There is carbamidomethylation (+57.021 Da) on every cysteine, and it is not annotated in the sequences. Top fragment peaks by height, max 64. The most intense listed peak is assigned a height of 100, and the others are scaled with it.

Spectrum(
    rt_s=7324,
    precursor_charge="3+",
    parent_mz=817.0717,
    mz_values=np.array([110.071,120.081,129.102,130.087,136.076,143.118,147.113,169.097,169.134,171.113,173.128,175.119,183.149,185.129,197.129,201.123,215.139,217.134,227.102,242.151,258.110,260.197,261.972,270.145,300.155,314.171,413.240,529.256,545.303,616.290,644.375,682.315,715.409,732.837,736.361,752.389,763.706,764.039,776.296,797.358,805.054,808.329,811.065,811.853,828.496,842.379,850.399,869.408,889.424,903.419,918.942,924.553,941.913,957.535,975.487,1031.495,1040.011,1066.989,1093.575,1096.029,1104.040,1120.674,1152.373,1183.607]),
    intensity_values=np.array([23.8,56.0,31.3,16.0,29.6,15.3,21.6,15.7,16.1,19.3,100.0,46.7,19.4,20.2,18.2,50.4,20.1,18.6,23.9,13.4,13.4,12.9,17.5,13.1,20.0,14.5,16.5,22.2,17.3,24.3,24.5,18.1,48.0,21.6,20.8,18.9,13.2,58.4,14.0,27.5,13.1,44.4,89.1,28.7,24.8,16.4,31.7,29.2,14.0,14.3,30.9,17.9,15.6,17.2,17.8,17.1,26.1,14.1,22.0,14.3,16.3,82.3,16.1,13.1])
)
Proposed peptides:
#1 ELQELVQAEAASGQELAVAVAER with a potassium ion in place of a proton (+37.956 Da); the site is not settled [highly likely, 90%]
Observed mass: 2448.193 Da
Peaks accounted for: y1 at 175.12, y5 at 545.30, y6 at 644.38, y7 at 715.41, y8 at 828.50, y9 at 957.54, y17(2+) at 869.41, y18(2+) at 918.94, y19(2+) at 975.49, y20(2+) at 1040.01, y21(2+) at 1104.04, y21(3+) at 736.36, y6-17(2+) at 314.17, y20-17(2+) at 1031.50, a2 at 215.14, parent-18(3+) at 811.07, int AVA at 242.15, int VAE at 300.16, int ELAV at 413.24

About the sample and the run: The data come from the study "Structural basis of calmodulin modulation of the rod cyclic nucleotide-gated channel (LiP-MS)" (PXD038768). The sample originates from Bos taurus. Sample details: material: rod outer segment membranes. Proteolytic enzyme: trypsin. Instrument: Orbitrap Exploris 480 (fragmentation by HCD).